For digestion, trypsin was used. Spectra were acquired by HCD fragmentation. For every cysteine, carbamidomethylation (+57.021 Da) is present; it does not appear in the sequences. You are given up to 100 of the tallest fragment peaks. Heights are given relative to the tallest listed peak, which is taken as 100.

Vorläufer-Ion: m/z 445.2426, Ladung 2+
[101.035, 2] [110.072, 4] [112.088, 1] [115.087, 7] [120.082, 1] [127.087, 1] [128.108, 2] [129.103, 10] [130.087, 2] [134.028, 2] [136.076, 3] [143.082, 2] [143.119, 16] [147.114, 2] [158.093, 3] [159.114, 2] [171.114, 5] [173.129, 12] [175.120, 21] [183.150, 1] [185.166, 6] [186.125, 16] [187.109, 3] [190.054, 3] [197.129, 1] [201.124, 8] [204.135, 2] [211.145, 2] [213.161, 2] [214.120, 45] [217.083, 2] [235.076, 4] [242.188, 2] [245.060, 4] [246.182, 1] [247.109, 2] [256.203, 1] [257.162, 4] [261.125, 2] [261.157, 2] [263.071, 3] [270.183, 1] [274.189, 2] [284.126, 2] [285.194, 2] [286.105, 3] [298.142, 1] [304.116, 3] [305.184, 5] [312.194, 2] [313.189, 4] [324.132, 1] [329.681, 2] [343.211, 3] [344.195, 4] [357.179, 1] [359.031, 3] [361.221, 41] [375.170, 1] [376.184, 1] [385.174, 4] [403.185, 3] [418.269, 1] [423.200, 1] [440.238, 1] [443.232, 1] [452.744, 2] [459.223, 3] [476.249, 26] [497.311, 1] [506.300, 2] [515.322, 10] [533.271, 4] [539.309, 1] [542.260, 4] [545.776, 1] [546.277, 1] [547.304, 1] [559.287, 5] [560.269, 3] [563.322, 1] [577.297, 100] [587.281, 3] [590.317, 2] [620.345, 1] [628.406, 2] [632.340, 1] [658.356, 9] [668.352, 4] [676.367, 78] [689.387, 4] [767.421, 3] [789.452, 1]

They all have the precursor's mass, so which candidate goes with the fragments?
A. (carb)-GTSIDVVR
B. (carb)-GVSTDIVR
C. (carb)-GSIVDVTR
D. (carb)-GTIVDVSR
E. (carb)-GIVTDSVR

E, sequence (carb)-GIVTDSVR. Matches among the b and y ions: 4 for A, 4 for B, 3 for C, 5 for D and 10 for E.

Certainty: 99%
Fragment assignments: [(101.035, "b1"), (112.088, "immonium R-NH3"), (158.093, "y1-NH3"), (159.114, "int SV-CO"), (173.129, "int VT-CO"), (175.120, "y1"), (185.166, "int IV-CO"), (186.125, "a2"), (187.109, "int SV"), (201.124, "int VT"), (213.161, "int IV"), (214.120, "b2"), (217.083, "int TD"), (257.162, "y2-NH3"), (274.189, "y2"), (285.194, "a3"), (286.105, "int TDS-H2O"), (304.116, "int TDS"), (313.189, "b3"), (329.681, "y6-H2O²⁺"), (343.211, "y3-H2O"), (344.195, "y3-NH3"), (361.221, "y3"), (403.185, "int VTDS"), (459.223, "y4-NH3"), (476.249, "y4"), (559.287, "y5-H2O"), (560.269, "y5-NH3"), (577.297, "y5"), (658.356, "y6-H2O"), (676.367, "y6"), (789.452, "y7")]